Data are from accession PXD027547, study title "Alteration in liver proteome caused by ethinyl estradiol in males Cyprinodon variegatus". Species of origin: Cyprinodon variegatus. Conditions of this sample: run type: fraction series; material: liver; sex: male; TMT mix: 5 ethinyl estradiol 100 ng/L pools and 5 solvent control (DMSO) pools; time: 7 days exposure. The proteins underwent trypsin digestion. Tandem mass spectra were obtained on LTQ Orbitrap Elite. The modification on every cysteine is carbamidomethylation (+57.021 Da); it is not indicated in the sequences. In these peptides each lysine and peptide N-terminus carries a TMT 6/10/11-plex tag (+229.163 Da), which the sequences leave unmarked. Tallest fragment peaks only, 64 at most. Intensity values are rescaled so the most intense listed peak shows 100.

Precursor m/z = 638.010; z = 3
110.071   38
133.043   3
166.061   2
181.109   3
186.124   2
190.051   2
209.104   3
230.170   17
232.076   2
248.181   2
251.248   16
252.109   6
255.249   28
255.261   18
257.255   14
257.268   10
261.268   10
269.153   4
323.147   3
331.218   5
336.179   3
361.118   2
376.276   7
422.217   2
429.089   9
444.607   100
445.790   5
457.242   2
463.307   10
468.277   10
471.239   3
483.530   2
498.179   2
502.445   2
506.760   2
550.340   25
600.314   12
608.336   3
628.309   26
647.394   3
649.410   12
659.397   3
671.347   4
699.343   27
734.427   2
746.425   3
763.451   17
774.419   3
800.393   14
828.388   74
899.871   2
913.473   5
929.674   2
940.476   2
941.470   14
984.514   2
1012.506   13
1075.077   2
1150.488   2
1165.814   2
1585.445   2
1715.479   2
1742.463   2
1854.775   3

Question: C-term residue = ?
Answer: It is lysine (K).

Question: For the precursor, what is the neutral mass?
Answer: Computed: 1911.008 Da. Method: (m/z − 1.00728) × 3.

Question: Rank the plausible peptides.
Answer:
- THCAEIAHNVSSK, probability 0.99

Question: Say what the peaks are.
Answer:
imm. H 110.071
imm. C(cam) 133.043
int(AH-CO) 181.109
int(AH) 209.104
whole tag 230.170
int(CA) 232.076
int(HN) 252.109
int(AHN) 323.147
b1 331.218
int(CAE) 361.118
y1 376.276
int(AHNV) 422.217
y2 463.307
b2 468.277
b6 2+ 471.239
int(HCAE) 498.179
b7 2+ 506.760
y3 550.340
a3 600.314
b3 628.309
y4 649.410
a4 671.347
b4 699.343
y5-NH3 746.425
y5 763.451
a5 800.393
b5 828.388
a6 913.473
b6 941.470
a7 984.514
b7 1012.506

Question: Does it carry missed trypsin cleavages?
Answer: Missed sites: 0.

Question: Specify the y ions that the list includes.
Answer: y1, y2, y3, y4 and y5.

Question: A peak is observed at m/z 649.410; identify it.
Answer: The ion y4 gives the peak at m/z 649.410; it corresponds to the last 4 residues (VSSK), charge 1+.